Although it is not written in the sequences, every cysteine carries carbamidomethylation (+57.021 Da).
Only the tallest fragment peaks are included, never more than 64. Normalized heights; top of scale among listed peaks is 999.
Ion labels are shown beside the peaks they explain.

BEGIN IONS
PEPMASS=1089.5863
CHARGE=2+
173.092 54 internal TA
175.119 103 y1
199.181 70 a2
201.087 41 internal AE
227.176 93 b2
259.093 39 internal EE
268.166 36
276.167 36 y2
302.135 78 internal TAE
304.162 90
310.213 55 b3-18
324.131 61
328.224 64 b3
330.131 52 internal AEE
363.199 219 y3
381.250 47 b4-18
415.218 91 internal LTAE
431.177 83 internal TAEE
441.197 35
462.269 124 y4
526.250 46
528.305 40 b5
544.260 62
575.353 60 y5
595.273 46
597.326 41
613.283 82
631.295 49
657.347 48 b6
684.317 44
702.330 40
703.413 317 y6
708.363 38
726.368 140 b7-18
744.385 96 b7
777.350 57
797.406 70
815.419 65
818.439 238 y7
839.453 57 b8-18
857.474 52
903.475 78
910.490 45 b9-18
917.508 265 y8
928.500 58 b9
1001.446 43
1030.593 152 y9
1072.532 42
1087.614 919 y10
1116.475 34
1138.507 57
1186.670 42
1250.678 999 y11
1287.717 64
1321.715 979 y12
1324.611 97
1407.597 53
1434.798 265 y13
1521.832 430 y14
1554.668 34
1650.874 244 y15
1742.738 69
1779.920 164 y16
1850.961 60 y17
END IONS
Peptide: ILTAEESLAYGLVDQIVSTR
Certainty: firm, 99%
Elemental formula: C96H160N24O33 | Theoretical neutral mass: 2177.1580 Da | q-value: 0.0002 | From protein: ATP-dependent Clp protease proteolytic subunit (clpP2, A0ABY3Z684) | Protein positions: 202-221 | Residues whose order the peaks leave open: none

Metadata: Sample species: Streptomyces rimosus subsp. rimosus. Multi-omics comparison of wild-type Streptomyces rimosus with a classical-mutagenesis oxytetracycline hyperproducer, and a derivative in which the oxytetracycline cluster was deleted, grown in mannitol minimal medium. Label-free proteomes were taken during the oxytetracycline production phase (24 h) in biological triplicates. The runs here are MaxQuant peak-list partitions that each contain spectra from all samples. The sample: material: cells. Enzymatic digestion was performed using trypsin. Spectra from Q Exactive HF. Multiply charged fragments may be listed at their singly charged m/z, since the data were charge-deconvoluted.